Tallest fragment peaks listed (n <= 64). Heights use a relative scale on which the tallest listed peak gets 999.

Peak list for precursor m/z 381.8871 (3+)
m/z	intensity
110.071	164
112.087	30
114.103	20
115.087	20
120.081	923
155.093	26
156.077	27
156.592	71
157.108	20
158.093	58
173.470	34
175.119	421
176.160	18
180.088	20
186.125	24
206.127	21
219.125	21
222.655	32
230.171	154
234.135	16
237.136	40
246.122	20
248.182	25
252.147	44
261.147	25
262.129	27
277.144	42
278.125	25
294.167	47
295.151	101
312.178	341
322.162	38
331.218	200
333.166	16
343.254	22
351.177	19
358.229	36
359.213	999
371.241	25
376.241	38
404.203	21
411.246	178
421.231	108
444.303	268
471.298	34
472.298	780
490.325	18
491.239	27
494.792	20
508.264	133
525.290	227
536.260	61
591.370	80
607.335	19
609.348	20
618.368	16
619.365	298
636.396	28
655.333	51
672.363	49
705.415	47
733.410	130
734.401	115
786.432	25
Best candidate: (+229.16)-EIFNVHR (confidence 0.99)
Calculated mass: 1142.6399 Da
Precursor error: -0.4 ppm
Share of listed intensity explained: 84%
Bonds covered: 6 of 6
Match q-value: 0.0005
From protein: ATP-dependent RNA helicase (CHLRE_07g314900v5, A0A2K3DIM4)
Observed mass: 1142.639 Da
Order not shown by the fragments: none
Interpreted peaks: 110.071 = imm(H); 112.087 = imm(R-NH3); 120.081 = imm(F); 156.592 = y(2)++; 157.108 = y(1)-H2O+; 158.093 = y(1)-NH3+; 175.119 = y(1)+; 206.127 = y(3)++; 230.171 = whole tag; 237.136 = internal VH; 294.167 = y(2)-H2O+; 295.151 = y(2)-NH3+; 312.178 = y(2)+; 331.218 = a(1)+; 351.177 = internal NVH; 359.213 = b(1)+; 411.246 = y(3)+; 444.303 = a(2)+; 472.298 = b(2)+; 508.264 = y(4)-NH3+; 525.290 = y(4)+; 591.370 = a(3)+; 619.365 = b(3)+; 655.333 = y(5)-NH3+; 672.363 = y(5)+; 705.415 = a(4)+; 733.410 = b(4)+

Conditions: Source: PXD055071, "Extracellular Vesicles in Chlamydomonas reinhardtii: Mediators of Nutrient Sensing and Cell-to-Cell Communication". The sample is from Chlamydomonas reinhardtii. Recorded for this sample: material: extracellular vesicles from culture medium. enzyme=trypsin. The fragmentation method was HCD, and the measurements were made on Orbitrap Fusion.